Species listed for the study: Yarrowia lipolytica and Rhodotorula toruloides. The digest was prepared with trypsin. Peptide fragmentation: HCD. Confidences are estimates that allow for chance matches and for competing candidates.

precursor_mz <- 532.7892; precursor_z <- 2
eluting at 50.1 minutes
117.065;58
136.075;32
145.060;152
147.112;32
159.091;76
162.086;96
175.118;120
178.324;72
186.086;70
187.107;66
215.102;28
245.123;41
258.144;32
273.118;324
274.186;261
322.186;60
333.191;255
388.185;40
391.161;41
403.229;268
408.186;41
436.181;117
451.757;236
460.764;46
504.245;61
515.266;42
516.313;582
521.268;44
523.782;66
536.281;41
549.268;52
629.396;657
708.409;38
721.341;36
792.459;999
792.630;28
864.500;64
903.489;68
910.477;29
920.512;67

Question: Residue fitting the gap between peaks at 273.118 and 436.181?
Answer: The interval measures 163.063 and matches tyrosine (Y), residue mass 163.063.

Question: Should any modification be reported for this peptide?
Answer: No, nothing to report.

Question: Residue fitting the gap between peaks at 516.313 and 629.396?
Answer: The peaks are 113.083 apart, matching leucine or isoleucine (L/I) with residue mass 113.084.

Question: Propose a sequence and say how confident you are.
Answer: {"SGQYLLEVR": "99%"}

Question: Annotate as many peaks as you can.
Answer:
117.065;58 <a2>
136.075;32 <imm(Y)>
145.060;152 <b2>
147.112;32 <n/a>
159.091;76 <n/a>
162.086;96 <n/a>
175.118;120 <y1>
178.324;72 <n/a>
186.086;70 <GQ internal>
187.107;66 <n/a>
215.102;28 <n/a>
245.123;41 <a3>
258.144;32 <n/a>
273.118;324 <b3>
274.186;261 <y2>
322.186;60 <n/a>
333.191;255 <n/a>
388.185;40 <n/a>
391.161;41 <n/a>
403.229;268 <y3>
408.186;41 <a4>
436.181;117 <b4>
451.757;236 <y7-H2O 2+>
460.764;46 <y7 2+>
504.245;61 <n/a>
515.266;42 <n/a>
516.313;582 <y4>
521.268;44 <a5>
523.782;66 <p-H2O 2+>
536.281;41 <n/a>
549.268;52 <b5>
629.396;657 <y5>
708.409;38 <n/a>
721.341;36 <n/a>
792.459;999 <y6>
792.630;28 <n/a>
864.500;64 <n/a>
903.489;68 <y7-NH3>
910.477;29 <n/a>
920.512;67 <y7>

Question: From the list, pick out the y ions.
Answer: y1, y2, y3, y4, y5, y6 and y7.

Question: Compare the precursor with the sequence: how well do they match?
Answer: Theoretical m/z = 532.7904, thus error = -2.2 ppm.